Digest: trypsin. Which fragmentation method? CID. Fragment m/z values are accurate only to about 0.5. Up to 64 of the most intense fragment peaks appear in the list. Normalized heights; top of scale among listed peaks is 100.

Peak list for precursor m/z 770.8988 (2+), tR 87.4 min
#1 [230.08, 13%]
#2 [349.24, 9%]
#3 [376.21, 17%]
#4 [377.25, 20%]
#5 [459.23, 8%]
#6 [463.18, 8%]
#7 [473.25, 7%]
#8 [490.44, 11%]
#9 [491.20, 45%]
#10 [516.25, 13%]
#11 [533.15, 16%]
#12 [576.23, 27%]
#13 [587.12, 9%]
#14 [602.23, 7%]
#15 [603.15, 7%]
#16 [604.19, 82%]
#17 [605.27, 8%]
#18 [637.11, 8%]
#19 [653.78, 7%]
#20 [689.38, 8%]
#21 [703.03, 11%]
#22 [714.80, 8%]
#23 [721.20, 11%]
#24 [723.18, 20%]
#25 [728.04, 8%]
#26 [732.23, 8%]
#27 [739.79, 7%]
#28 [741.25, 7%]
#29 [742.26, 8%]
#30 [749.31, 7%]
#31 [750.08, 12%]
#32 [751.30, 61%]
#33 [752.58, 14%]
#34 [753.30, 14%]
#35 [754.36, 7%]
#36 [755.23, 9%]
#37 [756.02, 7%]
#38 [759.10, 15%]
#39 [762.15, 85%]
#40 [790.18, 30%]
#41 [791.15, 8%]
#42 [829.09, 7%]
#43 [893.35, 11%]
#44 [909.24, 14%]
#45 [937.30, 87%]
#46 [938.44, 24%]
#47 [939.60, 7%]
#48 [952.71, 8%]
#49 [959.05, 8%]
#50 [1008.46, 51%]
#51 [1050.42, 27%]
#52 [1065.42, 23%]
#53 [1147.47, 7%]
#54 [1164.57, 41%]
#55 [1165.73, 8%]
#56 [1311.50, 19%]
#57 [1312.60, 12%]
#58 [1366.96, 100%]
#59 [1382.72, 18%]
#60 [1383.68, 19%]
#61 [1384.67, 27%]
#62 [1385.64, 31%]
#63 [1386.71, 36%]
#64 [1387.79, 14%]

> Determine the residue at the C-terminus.
Arginine, written R.

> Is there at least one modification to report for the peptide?
Yes, record a TMT 6/10/11-plex tag on the N-terminus.

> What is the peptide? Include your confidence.
(+229.16)-FNLFWAGWDR
Confidence: 99%
Could also be: none

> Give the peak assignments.
533.15 y4, 790.18 y6, 937.30 y7, 1050.42 y8, 1164.57 y9, 377.25 b1, 491.20 b2, 751.30 b4, 1008.46 b6, 1065.42 b7, 459.23 y3-NH3, 1147.47 y9-NH3, 473.25 b2-H2O, 349.24 a1, 463.18 a2, 576.23 a3, 587.12 b3-NH3 or y5-NH3, 604.19 y5 or b3, 762.15 precursor-H2O^2, 791.15 y6 13C, 938.44 y7 13C, 1165.73 y9 13C

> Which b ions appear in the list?
b1, b2, b4, b6 and b7.